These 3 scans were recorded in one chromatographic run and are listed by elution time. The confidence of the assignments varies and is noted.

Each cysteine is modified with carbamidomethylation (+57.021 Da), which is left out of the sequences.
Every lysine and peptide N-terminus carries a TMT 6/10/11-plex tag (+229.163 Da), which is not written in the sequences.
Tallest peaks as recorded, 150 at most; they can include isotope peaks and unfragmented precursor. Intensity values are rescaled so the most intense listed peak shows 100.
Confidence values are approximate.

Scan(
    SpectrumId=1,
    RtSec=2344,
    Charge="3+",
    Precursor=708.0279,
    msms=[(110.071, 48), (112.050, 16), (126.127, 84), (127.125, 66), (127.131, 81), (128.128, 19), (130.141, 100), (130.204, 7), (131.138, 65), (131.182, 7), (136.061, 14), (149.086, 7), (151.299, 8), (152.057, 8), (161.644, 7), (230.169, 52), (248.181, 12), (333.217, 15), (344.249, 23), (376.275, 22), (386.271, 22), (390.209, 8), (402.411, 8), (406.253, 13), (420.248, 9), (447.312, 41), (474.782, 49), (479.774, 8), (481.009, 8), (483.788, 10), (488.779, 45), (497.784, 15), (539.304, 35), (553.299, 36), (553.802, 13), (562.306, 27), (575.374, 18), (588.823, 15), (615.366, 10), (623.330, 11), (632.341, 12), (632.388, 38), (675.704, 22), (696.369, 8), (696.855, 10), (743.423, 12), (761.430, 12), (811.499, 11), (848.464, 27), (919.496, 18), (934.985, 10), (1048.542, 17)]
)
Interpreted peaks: 110.071 H immonium, 126.127 reporter, 127.125 reporter, 127.131 reporter, 128.128 reporter, 130.141 reporter, 131.138 reporter, 230.169 tag ion, 333.217 b4-H3PO4^2, 376.275 y1, 386.271 b1, 420.248 b6-H3PO4^2, 447.312 y2, 488.779 b7-H3PO4^2, 553.299 b8-H3PO4^2, 553.802 b8-H3PO4^2 13C, 575.374 y3, 588.823 b9-H3PO4^2, 615.366 y4-NH3, 632.341 b10-H3PO4^2, 632.388 y4, 696.855 b11-H3PO4^2, 743.423 y5-H2O, 761.430 y5, 848.464 y6, 919.496 y7, 1048.542 y8
Likeliest peptide: RPLS[Phospho]SSHEASEGQAK
Confidence in the match: fair
Could also be: RPLSSS[Phospho]HEASEGQAK (speculative); RPLSS[Phospho]SHEASEGQAK (speculative)
The fragments leave the site open.
Protein's organism: Homo sapiens

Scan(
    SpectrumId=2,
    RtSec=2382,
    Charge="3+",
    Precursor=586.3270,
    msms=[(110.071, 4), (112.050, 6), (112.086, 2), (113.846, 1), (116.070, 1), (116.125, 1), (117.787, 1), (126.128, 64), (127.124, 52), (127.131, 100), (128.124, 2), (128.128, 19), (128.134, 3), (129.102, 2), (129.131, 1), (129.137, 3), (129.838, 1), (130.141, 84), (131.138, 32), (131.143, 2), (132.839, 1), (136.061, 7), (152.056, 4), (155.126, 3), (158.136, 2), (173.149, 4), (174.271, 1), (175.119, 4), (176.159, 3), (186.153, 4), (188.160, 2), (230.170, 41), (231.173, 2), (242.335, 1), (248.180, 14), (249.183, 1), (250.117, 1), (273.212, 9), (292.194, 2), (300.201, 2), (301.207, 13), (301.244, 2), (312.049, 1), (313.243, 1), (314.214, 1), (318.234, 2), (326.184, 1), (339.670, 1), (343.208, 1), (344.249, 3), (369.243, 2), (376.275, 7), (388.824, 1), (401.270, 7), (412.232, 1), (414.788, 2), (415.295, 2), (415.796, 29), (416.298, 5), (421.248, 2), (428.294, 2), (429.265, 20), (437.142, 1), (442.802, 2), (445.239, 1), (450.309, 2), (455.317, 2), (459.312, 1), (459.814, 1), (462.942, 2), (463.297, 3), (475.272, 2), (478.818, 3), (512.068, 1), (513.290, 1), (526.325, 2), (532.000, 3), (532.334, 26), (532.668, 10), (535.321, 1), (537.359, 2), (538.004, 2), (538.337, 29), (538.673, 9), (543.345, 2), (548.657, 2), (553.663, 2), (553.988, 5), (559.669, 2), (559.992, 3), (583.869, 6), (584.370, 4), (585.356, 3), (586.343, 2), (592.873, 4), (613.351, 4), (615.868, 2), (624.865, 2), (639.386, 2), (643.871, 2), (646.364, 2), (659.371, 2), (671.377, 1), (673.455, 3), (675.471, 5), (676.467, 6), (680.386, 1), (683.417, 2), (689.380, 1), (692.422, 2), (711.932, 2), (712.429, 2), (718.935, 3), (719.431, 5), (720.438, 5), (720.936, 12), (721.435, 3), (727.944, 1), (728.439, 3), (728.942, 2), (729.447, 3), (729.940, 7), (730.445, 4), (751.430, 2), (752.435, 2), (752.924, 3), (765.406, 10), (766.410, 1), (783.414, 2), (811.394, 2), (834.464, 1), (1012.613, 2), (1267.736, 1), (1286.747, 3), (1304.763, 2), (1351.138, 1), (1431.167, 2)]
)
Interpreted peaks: 126.128 reporter, 127.124 reporter, 127.131 reporter, 128.124 reporter, 128.128 reporter, 128.134 reporter, 129.131 reporter, 129.137 reporter, 130.141 reporter, 131.138 reporter, 131.143 reporter, 230.170 tag ion, 231.173 tag ion 13C, 273.212 a1, 301.207 b1, 376.275 y1, 401.270 a2, 415.796 y3^2, 416.298 y3^2 13C, 429.265 b2, 450.309 y4-H3PO4^2, 553.663 precursor-H3PO4^3, 585.356 a4, 613.351 b4, 615.868 y7-H3PO4^2
Likeliest peptide: AQPSM[Oxidation]S[Phospho]PKK
Confidence in the match: firm
Mass error: +1.6 ppm; Protein's organism: Homo sapiens; Residues whose order the peaks leave open: P3-S4, M5-S6, P7-K8

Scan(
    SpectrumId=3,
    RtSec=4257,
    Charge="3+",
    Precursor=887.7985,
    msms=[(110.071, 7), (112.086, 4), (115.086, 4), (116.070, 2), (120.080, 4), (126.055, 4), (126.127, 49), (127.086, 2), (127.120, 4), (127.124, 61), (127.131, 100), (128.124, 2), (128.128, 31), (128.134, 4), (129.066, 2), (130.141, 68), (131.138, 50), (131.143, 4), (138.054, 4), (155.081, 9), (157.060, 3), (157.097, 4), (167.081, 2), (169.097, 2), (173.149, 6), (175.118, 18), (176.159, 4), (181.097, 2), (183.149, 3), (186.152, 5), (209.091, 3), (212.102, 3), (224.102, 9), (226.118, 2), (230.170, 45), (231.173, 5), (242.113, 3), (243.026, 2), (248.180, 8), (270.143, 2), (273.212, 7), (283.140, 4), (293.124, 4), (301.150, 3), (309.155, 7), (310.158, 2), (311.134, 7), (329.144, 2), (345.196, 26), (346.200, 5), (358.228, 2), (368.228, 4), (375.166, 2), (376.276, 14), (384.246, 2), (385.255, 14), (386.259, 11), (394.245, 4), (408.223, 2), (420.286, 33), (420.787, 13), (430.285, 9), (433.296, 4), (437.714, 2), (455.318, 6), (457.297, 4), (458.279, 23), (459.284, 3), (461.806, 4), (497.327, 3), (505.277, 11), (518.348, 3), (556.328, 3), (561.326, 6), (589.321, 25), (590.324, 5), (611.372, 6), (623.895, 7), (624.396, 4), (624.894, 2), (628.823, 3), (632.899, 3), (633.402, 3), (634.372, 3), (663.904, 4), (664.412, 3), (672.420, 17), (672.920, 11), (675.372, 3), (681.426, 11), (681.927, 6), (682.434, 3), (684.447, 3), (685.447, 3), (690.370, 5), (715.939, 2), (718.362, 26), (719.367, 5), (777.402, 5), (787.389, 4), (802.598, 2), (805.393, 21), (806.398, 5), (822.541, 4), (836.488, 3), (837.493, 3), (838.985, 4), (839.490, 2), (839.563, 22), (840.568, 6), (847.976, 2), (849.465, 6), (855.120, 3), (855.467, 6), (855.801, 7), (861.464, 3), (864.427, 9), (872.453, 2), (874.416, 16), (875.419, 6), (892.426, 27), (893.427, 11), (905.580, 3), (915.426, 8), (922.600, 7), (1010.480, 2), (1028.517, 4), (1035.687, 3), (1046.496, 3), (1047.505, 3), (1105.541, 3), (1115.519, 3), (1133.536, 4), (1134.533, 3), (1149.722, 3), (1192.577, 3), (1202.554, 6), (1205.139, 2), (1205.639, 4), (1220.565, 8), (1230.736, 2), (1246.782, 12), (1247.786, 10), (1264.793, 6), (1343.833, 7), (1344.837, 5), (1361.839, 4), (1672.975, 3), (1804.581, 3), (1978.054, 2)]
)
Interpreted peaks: 112.086 R-NH3 immonium, 126.127 reporter, 127.086 internal PG-CO, 127.120 reporter, 127.124 reporter, 127.131 reporter, 128.124 reporter, 128.128 reporter, 128.134 reporter, 130.141 reporter, 131.138 reporter, 131.143 reporter, 155.081 internal PG, 175.118 y1, 212.102 internal PN, 224.102 internal SPG-H2O, 230.170 tag ion, 231.173 tag ion 13C, 242.113 internal SPG, 309.155 internal PPN, 310.158 internal PPN 13C, 329.144 internal SSPG, 345.196 b1, 346.200 b1 13C, 368.228 y3-NH3, 385.255 y3, 420.286 y5^2, 420.787 y5^2 13C, 430.285 a2, 455.318 internal PK, 458.279 b2, 459.284 b2 13C, 461.806 y6-H3PO4^2, 518.348 y7-H3PO4^2, 561.326 a3, 589.321 b3, 590.324 b3 13C, 623.895 y9-H3PO4^2, 624.396 y9-H3PO4^2 13C, 624.894 y9-H3PO4^2 13C2, 672.420 y10-H3PO4^2, 672.920 y10-H3PO4^2 13C, 690.370 a4, 715.939 y11-H3PO4^2, 718.362 b4, 719.367 b4 13C, 777.402 a5, 787.389 b5-H2O, 805.393 b5, 806.398 b5 13C, 822.541 y5-NH3, 836.488 y14-H3PO4^2, 839.563 y5, 840.568 y5 13C, 864.427 a6, 874.416 b6-H2O, 875.419 b6-H2O 13C, 892.426 b6, 893.427 b6 13C, 922.600 y6-H3PO4, 1028.517 y17-NH3^2, 1035.687 y7-H3PO4, 1046.496 b8, 1047.505 b8 13C, 1105.541 a9, 1115.519 b9-H2O, 1133.536 b9, 1134.533 b9 13C, 1149.722 y8-H3PO4, 1202.554 b10-H2O, 1220.565 b10, 1246.782 y9-H3PO4, 1247.786 y9-H3PO4 13C, 1343.833 y10-H3PO4, 1344.837 y10-H3PO4 13C
Likeliest peptide: DIMESSPGSSPPNLT[Phospho]PKPLR
Confidence in the match: firm
Mass error: +3.2 ppm; Protein's organism: Homo sapiens; Residues whose order the peaks leave open: P7-G8, P11-T15, P16-K17, P18-L19

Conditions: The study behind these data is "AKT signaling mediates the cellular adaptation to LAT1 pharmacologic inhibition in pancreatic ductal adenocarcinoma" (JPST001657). Sample source (organism): Homo sapiens. Proteolysis: trypsin. Mass spectrometer used: Q Exactive.